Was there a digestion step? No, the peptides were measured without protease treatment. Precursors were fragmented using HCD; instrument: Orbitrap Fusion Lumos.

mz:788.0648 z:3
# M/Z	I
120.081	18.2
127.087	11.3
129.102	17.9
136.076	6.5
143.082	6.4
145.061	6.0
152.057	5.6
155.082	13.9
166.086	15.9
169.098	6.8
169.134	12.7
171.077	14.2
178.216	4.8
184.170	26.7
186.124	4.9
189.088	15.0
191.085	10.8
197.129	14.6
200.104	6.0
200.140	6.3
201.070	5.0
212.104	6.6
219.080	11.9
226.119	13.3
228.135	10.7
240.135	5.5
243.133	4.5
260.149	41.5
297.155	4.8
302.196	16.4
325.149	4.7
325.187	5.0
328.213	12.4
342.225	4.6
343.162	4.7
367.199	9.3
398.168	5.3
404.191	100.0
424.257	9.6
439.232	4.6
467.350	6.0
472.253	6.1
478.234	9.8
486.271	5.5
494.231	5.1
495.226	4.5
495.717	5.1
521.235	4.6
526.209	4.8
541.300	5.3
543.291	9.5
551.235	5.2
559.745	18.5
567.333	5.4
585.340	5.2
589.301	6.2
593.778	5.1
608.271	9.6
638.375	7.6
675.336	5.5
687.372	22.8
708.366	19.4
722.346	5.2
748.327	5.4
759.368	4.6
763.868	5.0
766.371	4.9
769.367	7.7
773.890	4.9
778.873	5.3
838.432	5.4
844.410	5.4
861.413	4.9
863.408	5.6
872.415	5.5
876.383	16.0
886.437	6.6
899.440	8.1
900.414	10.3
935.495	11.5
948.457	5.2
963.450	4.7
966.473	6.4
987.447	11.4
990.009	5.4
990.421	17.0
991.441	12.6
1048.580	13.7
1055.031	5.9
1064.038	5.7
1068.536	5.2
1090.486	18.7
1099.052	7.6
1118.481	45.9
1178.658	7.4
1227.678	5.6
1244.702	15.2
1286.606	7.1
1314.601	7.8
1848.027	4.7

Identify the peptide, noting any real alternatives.
MSMANRGQNQPVLNITNKQAF
Estimated confidence: firm

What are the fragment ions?
166.086  y1 +F
708.366  y6
935.495  y8 +NI
1048.580  y9 +L
1244.702  y11 +PV
219.080  b2 +MS
748.327  b7
876.383  b8 +Q
990.421  b9 +N
495.717  b9++
1118.481  b10 +Q
559.745  b10++
608.271  b11++ +P
1314.601  b12 +V
1099.052  b20++
1227.678  y11-NH3
1064.038  y19-NH3++
201.070  b2-H2O
551.235  b10-NH3++
1055.031  b19-NH3++
191.085  a2
1090.486  a10
1286.606  a12
325.187  int QPV
424.257  int PVLN
439.232  int NQPV
472.253  int TNKQ
120.081  immonium F